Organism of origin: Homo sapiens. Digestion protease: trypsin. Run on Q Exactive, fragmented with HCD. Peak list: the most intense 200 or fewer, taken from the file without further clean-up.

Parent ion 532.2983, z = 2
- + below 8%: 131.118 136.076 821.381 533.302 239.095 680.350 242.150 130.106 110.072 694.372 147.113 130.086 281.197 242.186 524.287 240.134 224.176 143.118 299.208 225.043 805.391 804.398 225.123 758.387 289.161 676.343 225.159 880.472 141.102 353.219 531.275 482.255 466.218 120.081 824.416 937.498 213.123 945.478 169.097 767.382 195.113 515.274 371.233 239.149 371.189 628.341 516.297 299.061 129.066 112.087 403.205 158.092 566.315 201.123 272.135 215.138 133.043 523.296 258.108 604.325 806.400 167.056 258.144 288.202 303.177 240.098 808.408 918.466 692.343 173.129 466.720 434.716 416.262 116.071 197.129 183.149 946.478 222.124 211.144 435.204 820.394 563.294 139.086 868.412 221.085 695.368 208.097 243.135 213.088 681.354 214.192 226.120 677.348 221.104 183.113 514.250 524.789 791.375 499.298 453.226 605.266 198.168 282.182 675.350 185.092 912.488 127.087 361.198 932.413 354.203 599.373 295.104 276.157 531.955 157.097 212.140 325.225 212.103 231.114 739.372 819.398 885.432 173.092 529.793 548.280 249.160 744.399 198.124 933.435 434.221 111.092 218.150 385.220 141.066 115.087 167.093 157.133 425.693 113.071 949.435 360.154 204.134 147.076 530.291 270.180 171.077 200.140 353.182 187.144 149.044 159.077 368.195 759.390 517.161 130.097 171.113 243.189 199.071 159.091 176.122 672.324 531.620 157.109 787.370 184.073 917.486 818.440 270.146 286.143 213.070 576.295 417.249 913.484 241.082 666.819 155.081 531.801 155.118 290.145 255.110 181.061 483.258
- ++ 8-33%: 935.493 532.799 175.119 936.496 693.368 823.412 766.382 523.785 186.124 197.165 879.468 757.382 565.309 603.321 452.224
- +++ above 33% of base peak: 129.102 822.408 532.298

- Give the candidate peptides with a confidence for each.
  KLEQLYNR
Assignment confidence: confident

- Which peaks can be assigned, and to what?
  112.087 → imm. R-NH3
136.076 → imm. Y
157.109 → y1-H2O
158.092 → y1-NH3
175.119 → y1
176.122 → y1 isotope
214.192 → a2
224.176 → b2-H2O
225.159 → b2-NH3
242.186 → b2
243.189 → b2 isotope
272.135 → y2-NH3
289.161 → y2
353.182 → LEQ-H2O internal
353.219 → b3-H2O
354.203 → b3-NH3
371.189 → LEQ internal
452.224 → y3
453.226 → y3 isotope
523.296 → prec-H2O++
523.785 → prec-NH3++
524.287 → prec-NH3++ isotope
524.789 → prec-NH3++ 2nd isotope
532.298 → prec++
532.799 → prec++ isotope
533.302 → prec++ 2nd isotope
548.280 → y4-NH3
565.309 → y4
566.315 → y4 isotope
676.343 → y5-NH3
677.348 → y5-NH3 isotope
693.368 → y5
694.372 → y5 isotope
804.398 → y6-H2O
805.391 → y6-NH3
806.400 → y6-NH3 isotope
822.408 → y6
823.412 → y6 isotope
824.416 → y6 2nd isotope
917.486 → y7-H2O
918.466 → y7-NH3
935.493 → y7
936.496 → y7 isotope
937.498 → y7 2nd isotope

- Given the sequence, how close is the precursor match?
  Using the theoretical m/z of 532.2984, one obtains an error of -0.1 ppm.